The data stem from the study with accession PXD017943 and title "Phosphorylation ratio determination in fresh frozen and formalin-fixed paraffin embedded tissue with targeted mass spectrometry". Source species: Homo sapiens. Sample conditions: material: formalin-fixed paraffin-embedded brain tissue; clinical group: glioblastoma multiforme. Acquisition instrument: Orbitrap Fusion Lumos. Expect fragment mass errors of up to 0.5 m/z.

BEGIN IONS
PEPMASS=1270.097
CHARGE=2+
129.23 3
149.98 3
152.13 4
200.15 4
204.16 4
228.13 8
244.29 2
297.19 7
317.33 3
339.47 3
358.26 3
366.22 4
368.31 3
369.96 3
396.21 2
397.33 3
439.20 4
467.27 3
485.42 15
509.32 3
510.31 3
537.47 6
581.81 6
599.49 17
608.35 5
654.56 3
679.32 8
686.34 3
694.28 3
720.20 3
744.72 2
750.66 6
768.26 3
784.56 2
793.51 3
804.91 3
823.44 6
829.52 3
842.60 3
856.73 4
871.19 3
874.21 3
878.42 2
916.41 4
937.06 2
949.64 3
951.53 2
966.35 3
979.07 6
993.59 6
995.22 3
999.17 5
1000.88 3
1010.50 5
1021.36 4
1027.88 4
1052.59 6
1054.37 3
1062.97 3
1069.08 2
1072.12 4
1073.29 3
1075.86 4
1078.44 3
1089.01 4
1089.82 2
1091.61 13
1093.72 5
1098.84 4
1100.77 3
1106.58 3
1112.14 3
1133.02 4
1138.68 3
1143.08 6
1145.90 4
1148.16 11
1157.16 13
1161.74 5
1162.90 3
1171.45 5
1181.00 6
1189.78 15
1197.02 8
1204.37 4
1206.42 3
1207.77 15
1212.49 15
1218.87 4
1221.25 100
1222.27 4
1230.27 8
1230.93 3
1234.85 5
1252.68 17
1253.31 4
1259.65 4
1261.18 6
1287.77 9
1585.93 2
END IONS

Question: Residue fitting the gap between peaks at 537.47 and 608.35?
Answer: Measured gap 70.88 versus residue mass 71.04: a match to alanine (A).

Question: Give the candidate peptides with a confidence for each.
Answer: RAS[+79.9663]AAAAAGGGATGHPGGGQGAENPAGLK
Reliability: 0.99

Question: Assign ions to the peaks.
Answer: y(3) +GLK = 317.33, y(5) +PA = 485.42, y(6) +N = 599.49, y(9) +GAE = 856.73, y(12) +GGQ = 1098.84, y(14) +PG = 1252.68, b(2) +RA = 228.13, b(5) +S[+79.9663]AA = 537.47, b(6) +A = 608.35, b(7) +A = 679.32, b(13) = 1093.72, b(15) +GH = 1287.77, y(13)-NH3 = 1138.68, b(3)-H3PO4 = 297.19, b(4)-H3PO4 = 368.31, b(5)-H3PO4 = 439.20, b(6)-H3PO4 = 510.31, b(11)-H3PO4 = 823.44, b(14)-H3PO4 = 1052.59, b(15)-H3PO4 = 1189.78, b(20)-H3PO4 = 1585.93, b(27)-H3PO4++ = 1091.61, a(5) = 509.32, p-H3PO4++ = 1221.25

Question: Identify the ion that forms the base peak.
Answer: At m/z 1221.25: p-H3PO4++, corresponding to the whole peptide after loss of phosphoric acid.

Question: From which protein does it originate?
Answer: Sperm-associated antigen 1 (SPAG1, Q07617), residues 421 to 449.

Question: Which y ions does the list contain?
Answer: y3, y5, y6, y9, y12 and y14.